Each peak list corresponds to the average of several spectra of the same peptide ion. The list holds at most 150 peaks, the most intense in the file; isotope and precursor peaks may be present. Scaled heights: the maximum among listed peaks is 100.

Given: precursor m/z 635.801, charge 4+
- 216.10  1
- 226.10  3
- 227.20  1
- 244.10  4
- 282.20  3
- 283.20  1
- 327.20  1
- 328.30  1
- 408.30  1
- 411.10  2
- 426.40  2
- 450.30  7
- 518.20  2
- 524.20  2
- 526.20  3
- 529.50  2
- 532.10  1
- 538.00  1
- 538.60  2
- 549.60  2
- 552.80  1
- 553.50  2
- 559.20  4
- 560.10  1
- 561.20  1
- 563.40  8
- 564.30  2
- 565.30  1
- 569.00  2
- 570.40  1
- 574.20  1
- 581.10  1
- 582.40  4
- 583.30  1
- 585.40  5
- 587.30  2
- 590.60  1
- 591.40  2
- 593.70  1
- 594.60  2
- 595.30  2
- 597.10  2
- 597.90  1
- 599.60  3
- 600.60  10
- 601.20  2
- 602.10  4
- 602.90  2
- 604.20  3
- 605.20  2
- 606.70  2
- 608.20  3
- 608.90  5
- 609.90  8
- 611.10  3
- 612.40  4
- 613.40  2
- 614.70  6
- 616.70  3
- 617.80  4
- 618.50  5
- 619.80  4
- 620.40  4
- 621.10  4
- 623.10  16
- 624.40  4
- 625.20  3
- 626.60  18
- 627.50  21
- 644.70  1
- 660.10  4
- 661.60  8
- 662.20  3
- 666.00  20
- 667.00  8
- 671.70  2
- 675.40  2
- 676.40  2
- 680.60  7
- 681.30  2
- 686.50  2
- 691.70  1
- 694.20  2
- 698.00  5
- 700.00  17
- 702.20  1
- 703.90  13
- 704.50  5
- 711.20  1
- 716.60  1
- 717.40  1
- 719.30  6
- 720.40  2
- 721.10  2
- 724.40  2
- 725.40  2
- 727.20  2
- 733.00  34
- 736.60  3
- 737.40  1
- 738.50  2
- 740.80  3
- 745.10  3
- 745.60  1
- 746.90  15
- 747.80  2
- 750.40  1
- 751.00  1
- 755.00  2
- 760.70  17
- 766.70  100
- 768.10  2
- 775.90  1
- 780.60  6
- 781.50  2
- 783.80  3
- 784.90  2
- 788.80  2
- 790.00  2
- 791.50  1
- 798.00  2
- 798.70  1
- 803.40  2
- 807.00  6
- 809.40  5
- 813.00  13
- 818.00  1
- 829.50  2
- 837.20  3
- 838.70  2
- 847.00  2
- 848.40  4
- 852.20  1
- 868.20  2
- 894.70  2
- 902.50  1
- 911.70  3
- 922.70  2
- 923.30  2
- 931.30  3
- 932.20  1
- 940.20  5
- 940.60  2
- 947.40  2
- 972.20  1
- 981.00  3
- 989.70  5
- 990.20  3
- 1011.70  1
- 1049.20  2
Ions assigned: y3 = 450.30; y4 = 563.40; y6 = 719.30; y7 = 848.40; y13(2+) = 780.60; y18(3+) = 700.00; y19(3+) = 733.00; y20(3+) = 766.70; b2 = 244.10; y20-18(3+) = 760.70; b6-18 = 612.40; y4 isotope = 564.30; y6 isotope = 720.40
Peptide call: NETVDATHLAEFHQVEGVIC(+57.02)DR
Probability: 99%
Modifications: carbamidomethylation on C20
Cleavages seen: 8 of 21
From protein: Phenylalanine--tRNA ligase alpha subunit (frs2, O42870)
Residues whose order the peaks leave open: N1-E2, D5-L9, A10-V15, G17-V18, C20-R22

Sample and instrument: The sample analysed here came from Schizosaccharomyces pombe. Fragmentation by CID. Low-resolution MS/MS; allow 0.5 m/z on fragment masses.